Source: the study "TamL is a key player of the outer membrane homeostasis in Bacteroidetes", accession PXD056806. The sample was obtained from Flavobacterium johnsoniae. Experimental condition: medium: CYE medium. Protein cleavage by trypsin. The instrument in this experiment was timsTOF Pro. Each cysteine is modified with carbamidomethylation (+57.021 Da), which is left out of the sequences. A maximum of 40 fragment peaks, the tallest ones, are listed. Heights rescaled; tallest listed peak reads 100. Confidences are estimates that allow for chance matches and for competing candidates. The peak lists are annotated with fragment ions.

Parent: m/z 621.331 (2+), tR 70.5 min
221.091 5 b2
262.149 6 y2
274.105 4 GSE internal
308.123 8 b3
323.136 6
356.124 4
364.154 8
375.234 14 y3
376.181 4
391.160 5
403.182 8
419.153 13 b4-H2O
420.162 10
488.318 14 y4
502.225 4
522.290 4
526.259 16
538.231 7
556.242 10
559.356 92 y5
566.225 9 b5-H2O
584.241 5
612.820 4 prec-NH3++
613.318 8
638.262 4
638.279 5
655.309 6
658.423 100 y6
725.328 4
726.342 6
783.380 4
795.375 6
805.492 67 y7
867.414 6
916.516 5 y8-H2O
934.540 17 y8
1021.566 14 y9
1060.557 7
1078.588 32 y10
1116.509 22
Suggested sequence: YGSEFVALISR (secure, 99%)
Molecular formula: C57H88N14O17
Theoretical neutral mass: 1240.6452 Da
Explained intensity: 71%
Species: Flavobacterium johnsoniae
Observed mass: 1240.647 Da
Order not fixed by the main ion series: S10-R11